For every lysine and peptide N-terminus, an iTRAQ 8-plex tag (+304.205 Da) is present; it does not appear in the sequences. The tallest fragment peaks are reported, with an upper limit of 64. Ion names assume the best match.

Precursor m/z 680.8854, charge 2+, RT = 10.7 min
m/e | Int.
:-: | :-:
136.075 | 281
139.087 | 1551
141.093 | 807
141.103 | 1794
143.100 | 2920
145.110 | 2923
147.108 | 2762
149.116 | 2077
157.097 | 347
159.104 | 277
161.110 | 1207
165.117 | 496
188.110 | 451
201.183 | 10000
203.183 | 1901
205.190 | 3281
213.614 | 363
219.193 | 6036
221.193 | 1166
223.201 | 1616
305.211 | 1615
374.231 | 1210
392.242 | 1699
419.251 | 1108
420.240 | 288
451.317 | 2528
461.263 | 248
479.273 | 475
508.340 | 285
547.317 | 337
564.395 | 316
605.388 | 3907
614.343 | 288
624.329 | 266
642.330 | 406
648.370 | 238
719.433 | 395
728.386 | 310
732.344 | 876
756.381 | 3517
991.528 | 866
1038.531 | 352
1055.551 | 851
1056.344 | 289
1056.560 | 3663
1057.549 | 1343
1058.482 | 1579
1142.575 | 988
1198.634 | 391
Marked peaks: 451.317 is y1, 508.340 is y2, 605.388 is y3, 719.433 is y4, 392.242 is b1, 479.273 is b2, 642.330 is b3, 756.381 is b4, 461.263 is b2-H2O, 624.329 is b3-H2O, 614.343 is a3, 728.386 is a4, 136.075 is imm Y, 305.211 is tag ion
Leading candidate: SSYNPGK (prob. 99%)
Calculated monoisotopic mass: 1359.7608 Da
Precursor mass error: -3.3 ppm
Bond coverage: 6 of 6
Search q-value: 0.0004
Organism: Acanthochromis polyacanthus

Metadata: Source organism: Acanthochromis polyacanthus. Experimental condition: material: whole brain; time: juvenile, 5 weeks old; extract: protein, tryptic peptides, SCX fractionated; mixed channels: control and elevated CO2 (short-term, long-term, inter-generational) for sensitive and tolerant parental phenotypes. enzyme=trypsin. Note that the instrument was Q Exactive HF.